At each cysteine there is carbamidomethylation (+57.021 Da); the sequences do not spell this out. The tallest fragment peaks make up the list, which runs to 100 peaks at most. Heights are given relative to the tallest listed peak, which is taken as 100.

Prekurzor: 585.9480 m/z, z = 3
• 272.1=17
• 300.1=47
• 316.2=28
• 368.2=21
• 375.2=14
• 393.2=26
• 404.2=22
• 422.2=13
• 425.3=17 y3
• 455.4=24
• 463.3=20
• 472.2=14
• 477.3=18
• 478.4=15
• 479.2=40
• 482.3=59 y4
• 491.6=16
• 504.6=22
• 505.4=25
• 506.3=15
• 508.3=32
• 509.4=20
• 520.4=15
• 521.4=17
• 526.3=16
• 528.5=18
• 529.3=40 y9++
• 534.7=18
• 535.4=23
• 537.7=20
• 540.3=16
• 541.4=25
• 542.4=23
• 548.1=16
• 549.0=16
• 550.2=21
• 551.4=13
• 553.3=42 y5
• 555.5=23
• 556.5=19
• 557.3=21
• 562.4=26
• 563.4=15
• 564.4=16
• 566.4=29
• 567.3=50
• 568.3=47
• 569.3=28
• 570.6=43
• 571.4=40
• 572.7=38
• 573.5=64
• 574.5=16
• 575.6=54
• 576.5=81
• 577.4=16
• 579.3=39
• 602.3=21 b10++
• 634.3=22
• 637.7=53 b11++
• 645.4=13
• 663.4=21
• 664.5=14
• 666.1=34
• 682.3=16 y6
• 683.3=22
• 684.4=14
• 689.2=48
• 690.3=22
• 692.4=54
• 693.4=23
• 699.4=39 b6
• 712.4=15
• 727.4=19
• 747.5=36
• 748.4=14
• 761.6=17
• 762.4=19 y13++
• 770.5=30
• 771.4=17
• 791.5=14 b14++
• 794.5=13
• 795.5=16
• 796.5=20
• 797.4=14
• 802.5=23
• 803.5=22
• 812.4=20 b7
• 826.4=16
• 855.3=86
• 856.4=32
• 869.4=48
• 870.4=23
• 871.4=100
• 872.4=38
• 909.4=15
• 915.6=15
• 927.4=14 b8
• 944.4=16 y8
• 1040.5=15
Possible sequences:
1. MTPQQILDFEAGYSR (0.50)
2. MTPQQLLDFEAGYSR (0.50)
I/L variants: identical fragment masses.

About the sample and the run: Cleavage enzyme: trypsin. Measurements were performed with LTQ Orbitrap Velos as the instrument. Fragments were measured at unit resolution, so match them within 0.5 m/z.